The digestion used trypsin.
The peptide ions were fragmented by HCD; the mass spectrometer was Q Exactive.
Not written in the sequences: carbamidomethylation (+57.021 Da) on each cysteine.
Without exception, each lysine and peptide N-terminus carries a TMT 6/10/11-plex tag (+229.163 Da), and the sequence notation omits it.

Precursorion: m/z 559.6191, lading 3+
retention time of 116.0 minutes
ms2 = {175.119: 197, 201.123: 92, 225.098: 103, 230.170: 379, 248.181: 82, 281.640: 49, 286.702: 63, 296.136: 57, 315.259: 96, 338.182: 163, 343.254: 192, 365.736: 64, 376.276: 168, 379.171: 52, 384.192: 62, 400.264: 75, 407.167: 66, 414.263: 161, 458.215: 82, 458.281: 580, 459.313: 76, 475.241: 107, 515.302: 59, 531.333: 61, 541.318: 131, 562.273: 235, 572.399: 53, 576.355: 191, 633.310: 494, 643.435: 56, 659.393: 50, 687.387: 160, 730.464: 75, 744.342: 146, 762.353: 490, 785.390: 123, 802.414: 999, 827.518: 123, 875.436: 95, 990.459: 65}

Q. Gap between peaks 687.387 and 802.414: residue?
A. The spacing comes out at 115.027. That corresponds to aspartate (D), residue mass 115.027.

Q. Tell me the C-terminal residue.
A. Arginine [R].

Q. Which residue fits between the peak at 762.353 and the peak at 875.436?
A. Between the peaks lies a gap of 113.083, matching leucine or isoleucine (L/I), for which the residue mass is 113.084.

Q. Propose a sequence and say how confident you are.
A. IDTQDIEASHYR
Estimated confidence: 0.99

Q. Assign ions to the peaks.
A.
175.12,y1
338.18,y2
475.24,y3
562.27,y4
281.64,y4++
633.31,y5
762.35,y6
875.44,y7
990.46,y8
343.25,b1
458.28,b2
687.39,b4
802.41,b5
458.22,y3-NH3
744.34,y6-H2O
541.32,b3-H2O
785.39,b5-NH3
315.26,a1
531.33,a3
659.39,a4
225.10,internal SH
296.14,internal ASH
230.17,whole tag